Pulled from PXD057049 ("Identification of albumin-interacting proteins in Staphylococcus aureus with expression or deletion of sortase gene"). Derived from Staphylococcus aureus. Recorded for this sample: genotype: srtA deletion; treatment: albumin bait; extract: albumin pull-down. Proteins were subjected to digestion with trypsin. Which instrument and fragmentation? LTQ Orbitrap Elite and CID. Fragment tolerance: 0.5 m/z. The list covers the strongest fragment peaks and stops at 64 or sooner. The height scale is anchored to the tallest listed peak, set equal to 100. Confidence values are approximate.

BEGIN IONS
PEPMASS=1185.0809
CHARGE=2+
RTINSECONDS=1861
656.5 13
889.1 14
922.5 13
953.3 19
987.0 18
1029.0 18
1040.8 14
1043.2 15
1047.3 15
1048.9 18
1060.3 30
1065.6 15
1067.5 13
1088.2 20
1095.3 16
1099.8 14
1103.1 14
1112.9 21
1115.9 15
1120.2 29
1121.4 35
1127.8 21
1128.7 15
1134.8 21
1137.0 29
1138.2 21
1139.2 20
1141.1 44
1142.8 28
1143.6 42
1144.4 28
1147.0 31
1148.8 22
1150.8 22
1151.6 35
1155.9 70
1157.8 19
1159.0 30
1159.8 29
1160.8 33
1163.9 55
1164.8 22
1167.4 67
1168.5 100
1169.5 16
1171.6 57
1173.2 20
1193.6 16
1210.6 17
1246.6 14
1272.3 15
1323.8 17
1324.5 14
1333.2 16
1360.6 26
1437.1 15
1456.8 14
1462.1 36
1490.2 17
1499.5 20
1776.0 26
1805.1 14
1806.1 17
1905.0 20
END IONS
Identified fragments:
1210.6: y9
1323.8: y10
1776.0: y14
1905.0: y15
1060.3: y17++
1193.6: y9-NH3
Match: HLVDEPQNLIKQNC(+57.02)DQFE(+14.02)K
ID confidence: 20%
Other possibilities: HLVDEPQNLIKQNC(+57.02)D(+14.02)QFEK (prob. 10%)
Same sequence; the site is what is uncertain.